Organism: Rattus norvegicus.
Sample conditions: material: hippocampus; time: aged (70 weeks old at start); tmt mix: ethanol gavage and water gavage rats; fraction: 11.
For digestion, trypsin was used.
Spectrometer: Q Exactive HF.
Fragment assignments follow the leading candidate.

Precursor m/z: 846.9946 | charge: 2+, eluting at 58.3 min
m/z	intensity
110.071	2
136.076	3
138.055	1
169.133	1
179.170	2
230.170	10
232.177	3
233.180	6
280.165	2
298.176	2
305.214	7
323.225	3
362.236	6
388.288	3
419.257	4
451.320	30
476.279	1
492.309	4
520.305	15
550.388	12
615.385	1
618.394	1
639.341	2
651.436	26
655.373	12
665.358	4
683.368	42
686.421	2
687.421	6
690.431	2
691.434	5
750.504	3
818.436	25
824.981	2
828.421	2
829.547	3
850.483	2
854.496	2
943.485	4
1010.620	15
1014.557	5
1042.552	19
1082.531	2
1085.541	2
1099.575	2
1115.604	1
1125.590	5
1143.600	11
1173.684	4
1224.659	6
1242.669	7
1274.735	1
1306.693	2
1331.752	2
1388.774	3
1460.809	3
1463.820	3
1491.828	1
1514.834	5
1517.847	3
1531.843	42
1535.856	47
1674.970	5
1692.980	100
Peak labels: 451.320 (y1 +K[+304.2071]) | 550.388 (y2 +V) | 651.436 (y3 +T) | 750.504 (y4 +V) | 1010.620 (y6 +YP) | 1173.684 (y7 +Y) | 1274.735 (y8 +T) | 1331.752 (y9 +G) | 362.236 (b1 +[+304.2071]-G) | 419.257 (b2 +G) | 520.305 (b3 +T) | 683.368 (b4 +Y) | 943.485 (b6 +YP) | 1042.552 (b7 +V) | 1143.600 (b8 +T) | 1242.669 (b9 +V) | 829.547 (y5-H2O) | 665.358 (b4-H2O) | 828.421 (b5-H2O) | 1125.590 (b8-H2O) | 1224.659 (b9-H2O) | 492.309 (a3) | 655.373 (a4) | 1014.557 (a7) | 1115.604 (a8) | 1692.980 (parent) | 280.165 (internal PVT-H2O) | 298.176 (internal PVT) | 136.076 (imm. Y) | 305.214 (cleaved tag)
Top hit: [+304.2071]-GGTYYPVTVK[+304.2071] - almost certain, 99%
PTMs: a TMTpro tag on the N-terminus and a TMTpro tag on K10 | Formula: C67[13C]14H127N13[15N]4O21 | Theoretical neutral mass: 1691.9744 Da | Error: +0.2 ppm | Intensity explained: 64% | Bond coverage: 8 of 9 | Protein: Methylcrotonoyl-CoA carboxylase beta chain, mitochondrial (Mccc2, Q5XIT9) | Taxon: Rattus norvegicus | Measured neutral mass: 1691.975 Da